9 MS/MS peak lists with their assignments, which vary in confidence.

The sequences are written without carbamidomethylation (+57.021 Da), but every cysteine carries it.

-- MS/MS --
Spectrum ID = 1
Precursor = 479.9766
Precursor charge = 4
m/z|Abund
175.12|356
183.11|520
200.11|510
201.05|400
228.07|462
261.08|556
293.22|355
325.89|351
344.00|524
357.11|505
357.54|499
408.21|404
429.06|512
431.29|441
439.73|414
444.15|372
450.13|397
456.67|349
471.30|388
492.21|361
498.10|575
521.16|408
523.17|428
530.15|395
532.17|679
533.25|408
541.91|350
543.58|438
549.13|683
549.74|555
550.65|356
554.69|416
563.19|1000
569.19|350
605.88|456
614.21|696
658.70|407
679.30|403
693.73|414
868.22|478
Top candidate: unidentified

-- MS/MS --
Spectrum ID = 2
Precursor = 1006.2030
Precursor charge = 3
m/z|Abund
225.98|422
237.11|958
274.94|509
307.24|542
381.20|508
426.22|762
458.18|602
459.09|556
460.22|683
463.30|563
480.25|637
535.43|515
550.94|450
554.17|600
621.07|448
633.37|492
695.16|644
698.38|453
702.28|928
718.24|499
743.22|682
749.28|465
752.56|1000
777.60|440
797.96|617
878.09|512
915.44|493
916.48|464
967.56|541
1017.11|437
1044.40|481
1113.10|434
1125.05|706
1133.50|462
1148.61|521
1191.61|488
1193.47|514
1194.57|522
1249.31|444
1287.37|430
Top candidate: unknown

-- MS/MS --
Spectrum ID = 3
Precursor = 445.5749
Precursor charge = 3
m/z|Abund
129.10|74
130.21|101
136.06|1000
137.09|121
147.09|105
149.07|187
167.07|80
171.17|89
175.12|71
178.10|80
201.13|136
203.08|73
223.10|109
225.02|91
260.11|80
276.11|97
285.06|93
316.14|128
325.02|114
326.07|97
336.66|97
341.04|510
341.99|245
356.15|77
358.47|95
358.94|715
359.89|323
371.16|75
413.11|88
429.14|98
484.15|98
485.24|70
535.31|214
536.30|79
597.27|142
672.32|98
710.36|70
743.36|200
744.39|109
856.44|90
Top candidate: YSDLLAHFQIK (prob. 95%)
Theoretical neutral mass: 1333.7030 Da
Precursor mass error: -0.1 ppm
Explained intensity: 39%
Assigned peaks:
y_1-H2O 129.10
immonium Y 136.06
y_1 147.09
a_2 223.10
y_5^3 225.02
y_2 260.11
y_5^2 336.66
y_3-NH3 371.16
y_7^2 429.14
y_4 535.31
y_4 iso1 536.30
y_5 672.32
y_6 743.36
y_6 iso1 744.39
y_7 856.44

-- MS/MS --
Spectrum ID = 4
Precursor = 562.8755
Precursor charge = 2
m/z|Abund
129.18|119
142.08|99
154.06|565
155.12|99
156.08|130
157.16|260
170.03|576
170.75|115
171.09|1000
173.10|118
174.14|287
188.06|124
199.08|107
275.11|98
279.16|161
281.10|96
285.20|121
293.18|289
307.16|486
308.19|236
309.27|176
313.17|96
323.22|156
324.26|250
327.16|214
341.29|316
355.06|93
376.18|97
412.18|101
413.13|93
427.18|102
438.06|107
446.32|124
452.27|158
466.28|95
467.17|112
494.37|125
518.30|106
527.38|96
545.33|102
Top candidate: no reliable match

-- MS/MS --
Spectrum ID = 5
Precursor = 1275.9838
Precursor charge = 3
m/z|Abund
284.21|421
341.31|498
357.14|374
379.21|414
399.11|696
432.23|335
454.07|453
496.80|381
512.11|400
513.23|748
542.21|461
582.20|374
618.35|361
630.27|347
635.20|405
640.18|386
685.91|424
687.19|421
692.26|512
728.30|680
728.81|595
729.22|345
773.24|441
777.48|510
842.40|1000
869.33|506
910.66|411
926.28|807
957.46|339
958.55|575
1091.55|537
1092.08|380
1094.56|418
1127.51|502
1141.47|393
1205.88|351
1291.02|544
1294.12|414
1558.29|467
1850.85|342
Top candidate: no confident match

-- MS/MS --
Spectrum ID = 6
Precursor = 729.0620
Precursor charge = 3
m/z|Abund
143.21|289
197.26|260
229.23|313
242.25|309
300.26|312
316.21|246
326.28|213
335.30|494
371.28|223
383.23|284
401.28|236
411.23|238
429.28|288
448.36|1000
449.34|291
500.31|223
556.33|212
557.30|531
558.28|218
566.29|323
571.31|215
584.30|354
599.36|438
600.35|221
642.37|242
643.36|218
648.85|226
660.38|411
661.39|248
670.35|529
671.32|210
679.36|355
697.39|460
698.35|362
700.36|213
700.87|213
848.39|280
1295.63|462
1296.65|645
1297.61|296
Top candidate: unassigned

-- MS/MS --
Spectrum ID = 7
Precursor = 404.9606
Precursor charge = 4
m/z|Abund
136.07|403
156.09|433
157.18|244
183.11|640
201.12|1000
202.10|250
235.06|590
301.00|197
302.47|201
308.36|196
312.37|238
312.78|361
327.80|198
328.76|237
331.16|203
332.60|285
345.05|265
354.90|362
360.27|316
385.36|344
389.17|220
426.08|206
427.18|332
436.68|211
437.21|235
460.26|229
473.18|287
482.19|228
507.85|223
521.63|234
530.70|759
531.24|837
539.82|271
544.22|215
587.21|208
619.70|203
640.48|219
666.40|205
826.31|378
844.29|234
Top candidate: unidentified

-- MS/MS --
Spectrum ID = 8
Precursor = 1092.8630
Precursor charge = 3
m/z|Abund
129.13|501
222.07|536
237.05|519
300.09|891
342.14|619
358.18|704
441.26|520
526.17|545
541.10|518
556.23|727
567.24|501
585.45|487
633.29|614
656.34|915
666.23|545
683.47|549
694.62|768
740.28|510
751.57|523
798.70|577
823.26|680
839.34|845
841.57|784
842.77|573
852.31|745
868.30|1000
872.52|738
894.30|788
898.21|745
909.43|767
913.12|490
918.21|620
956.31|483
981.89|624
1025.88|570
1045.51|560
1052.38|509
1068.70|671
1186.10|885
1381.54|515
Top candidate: unknown

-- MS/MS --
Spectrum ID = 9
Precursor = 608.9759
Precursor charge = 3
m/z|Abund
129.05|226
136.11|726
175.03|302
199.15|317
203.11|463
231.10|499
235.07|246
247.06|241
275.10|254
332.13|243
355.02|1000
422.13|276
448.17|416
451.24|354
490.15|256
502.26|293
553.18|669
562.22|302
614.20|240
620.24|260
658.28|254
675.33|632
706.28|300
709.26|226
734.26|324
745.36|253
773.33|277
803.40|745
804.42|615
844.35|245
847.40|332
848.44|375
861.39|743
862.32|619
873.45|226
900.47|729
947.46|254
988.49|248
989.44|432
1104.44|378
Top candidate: not identified

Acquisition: Sample organism: Trichodesmium erythraeum IMS101. The sample: strain: IMS101. Digested with trypsin. Source instrument: Orbitrap Fusion. Low-resolution MS/MS; allow 0.5 m/z on fragment masses.